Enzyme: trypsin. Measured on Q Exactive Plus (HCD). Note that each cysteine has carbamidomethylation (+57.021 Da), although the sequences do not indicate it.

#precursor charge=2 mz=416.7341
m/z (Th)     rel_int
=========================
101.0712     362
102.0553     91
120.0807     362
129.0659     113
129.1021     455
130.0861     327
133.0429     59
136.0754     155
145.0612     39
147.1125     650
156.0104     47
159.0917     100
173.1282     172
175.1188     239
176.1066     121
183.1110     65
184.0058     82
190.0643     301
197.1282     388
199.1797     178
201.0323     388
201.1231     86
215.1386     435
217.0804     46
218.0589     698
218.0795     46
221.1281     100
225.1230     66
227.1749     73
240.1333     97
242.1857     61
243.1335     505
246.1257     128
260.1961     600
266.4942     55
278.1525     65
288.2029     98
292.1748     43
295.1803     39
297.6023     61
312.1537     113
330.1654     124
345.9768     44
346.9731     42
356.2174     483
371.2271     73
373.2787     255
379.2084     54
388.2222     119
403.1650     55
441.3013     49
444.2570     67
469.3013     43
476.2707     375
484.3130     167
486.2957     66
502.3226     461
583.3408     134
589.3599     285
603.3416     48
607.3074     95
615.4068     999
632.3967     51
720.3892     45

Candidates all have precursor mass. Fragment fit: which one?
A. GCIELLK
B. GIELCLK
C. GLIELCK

Chosen: A (GCIELLK).

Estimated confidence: very strong
Fragment matches:
102.0553,Imm-E
129.1021,y(1)-H2O+
130.0861,y(1)-NH3+
133.0429,Imm-C(cam)
147.1125,y(1)+
190.0643,a(2)+
218.0589,b(2)+
242.1857,y(2)-H2O+
260.1961,y(2)+
356.2174,internal IEL
373.2787,y(3)+
388.2222,y(6)++
403.1650,internal CIE
469.3013,internal IELL
484.3130,y(4)-H2O+
502.3226,y(4)+
615.4068,y(5)+